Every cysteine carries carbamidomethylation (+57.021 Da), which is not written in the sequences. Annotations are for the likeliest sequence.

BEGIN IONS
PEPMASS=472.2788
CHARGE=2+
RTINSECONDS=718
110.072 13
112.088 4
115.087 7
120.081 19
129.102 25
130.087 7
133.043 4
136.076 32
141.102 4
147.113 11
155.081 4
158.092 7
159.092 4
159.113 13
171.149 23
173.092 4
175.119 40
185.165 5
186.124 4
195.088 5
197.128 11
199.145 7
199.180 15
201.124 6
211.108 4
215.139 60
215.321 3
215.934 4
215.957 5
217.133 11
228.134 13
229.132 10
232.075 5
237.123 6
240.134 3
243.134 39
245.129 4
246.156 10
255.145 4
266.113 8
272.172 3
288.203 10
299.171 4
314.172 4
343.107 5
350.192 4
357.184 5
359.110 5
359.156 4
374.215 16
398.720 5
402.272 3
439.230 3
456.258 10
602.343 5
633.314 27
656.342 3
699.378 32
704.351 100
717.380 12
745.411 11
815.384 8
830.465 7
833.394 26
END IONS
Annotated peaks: y1-H2O at 129.102, y1-NH3 at 130.087, y1 at 147.113, a2 at 199.180, y6-H2O^2+ at 350.192, y5 at 602.343, y6-H2O at 699.378, y6 at 717.380, y7 at 830.465
ID: IIDDQLVK, 90%
Formula: C42H74N10O14
Calculated mass: 942.5386 Da
Mass error: +4.7 ppm
Explained intensity: 15%
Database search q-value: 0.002
From protein: Methylenetetrahydrofolate reductase (LOC100846793, I1GLP9)
Position in protein: 423-430
Measured neutral mass: 942.543 Da

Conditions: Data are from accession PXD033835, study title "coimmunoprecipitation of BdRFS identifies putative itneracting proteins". Sample: Brachypodium distachyon. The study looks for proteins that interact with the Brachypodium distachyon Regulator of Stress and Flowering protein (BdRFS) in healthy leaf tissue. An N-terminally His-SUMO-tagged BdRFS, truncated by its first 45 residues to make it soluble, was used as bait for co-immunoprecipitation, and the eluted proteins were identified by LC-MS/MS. Sample details: material: leaf; health: healthy; extract: co-immunoprecipitation eluate, in-gel trypsin digest. Peptides were produced with trypsin as the protease. Spectra were acquired by HCD fragmentation; the instrument was Q Exactive HF.